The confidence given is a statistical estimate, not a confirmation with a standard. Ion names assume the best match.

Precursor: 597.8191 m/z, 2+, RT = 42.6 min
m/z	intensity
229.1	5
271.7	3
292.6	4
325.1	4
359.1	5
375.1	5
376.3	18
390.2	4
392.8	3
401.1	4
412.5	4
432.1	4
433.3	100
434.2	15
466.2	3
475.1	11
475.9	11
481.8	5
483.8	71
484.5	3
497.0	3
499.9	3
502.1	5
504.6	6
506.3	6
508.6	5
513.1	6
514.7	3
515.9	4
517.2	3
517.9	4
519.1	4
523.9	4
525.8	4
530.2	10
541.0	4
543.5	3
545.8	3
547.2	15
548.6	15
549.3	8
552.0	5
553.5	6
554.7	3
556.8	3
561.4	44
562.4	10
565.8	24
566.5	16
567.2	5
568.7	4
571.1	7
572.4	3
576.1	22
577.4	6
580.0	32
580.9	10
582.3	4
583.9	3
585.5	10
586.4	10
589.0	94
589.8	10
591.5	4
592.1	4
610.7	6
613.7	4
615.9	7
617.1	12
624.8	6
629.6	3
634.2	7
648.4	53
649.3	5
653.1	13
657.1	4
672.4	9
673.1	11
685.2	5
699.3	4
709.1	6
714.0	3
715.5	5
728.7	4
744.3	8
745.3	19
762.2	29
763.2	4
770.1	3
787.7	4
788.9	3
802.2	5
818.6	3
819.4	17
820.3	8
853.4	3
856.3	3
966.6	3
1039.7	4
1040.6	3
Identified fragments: y2 at 433.3 | parent-H2O 2+ at 589.0 | y7 2+ at 483.8 | y4 at 648.4 | y3 at 561.4 | b7 or y5 at 762.2 | b7-NH3 or y5-NH3 at 745.3 | y1 or b3 at 376.3 | y6 or b8 at 819.4 | y2 isotope at 434.2 | b5 at 547.2 | b5-NH3 at 530.2 | y3 isotope at 562.4 | b7-H2O or y5-H2O at 744.3 | b6 at 634.2 | y4 isotope at 649.3 | b2 at 229.1 | y7 at 966.6
Potential peptides: {"LDFGNSQGK[TMT6plex]": "99%"}
Modified residues: a TMT 6/10/11-plex tag on K9; Calculated monoisotopic mass: 1193.6243 Da; Mass error: -0.6 ppm; Matched intensity: 51%; Bonds covered: 4 of 8; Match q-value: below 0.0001; From protein: Gamma-glutamylcyclotransferase (GGCT, O75223); Organism: Homo sapiens; Observed mass: 1193.624 Da; Order not fixed by the main ion series: L1-D2, F3-N5, G8-K9

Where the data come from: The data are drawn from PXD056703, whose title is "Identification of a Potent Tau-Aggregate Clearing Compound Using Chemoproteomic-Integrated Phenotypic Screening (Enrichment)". Source species: Homo sapiens. The sample: strain: SH-SY5Y; material: cell lysate; extract: streptavidin enrichment of probe-labelled proteins. The digestion used trypsin. How were the spectra acquired? On Orbitrap Fusion Lumos, using CID. Fragment tolerance: 0.5 m/z.